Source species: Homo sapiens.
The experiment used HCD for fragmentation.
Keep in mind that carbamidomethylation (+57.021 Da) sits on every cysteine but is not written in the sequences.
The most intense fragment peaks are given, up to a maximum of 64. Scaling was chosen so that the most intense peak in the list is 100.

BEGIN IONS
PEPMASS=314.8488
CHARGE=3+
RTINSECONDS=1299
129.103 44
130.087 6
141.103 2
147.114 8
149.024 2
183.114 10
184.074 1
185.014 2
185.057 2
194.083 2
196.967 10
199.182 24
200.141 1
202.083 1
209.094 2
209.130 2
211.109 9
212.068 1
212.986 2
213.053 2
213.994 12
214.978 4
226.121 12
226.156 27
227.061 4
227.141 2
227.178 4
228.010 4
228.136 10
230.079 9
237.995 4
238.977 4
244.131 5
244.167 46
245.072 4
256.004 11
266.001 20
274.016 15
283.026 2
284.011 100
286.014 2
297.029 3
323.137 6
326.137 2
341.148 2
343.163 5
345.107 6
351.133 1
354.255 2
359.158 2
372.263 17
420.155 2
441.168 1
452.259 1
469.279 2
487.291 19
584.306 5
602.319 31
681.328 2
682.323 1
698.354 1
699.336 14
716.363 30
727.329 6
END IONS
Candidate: ILNDDKPK
Match probability: 0.99
Theoretical neutral mass: 941.5182 Da
Precursor mass error: +6.7 ppm
Share of listed intensity explained: 49%
Protein: Acetyl-coenzyme A thioesterase (ACOT12, Q8WYK0)
Protein positions: 442-449
Organism: Homo sapiens
Precursor neutral mass: 941.525 Da
Residues whose order the peaks leave open: none
Marked peaks: 129.103 -> y1-18; 130.087 -> y1-17; 147.114 -> y1; 199.182 -> a2; 226.156 -> y2-18; 227.141 -> y2-17; 227.178 -> b2; 244.167 -> y2; 343.163 -> int LND; 345.107 -> int NDD; 354.255 -> y3-18; 359.158 -> int DDK; 372.263 -> y3; 469.279 -> y4-18; 487.291 -> y4; 584.306 -> y5-18; 602.319 -> y5; 698.354 -> y6-18; 699.336 -> y6-17; 716.363 -> y6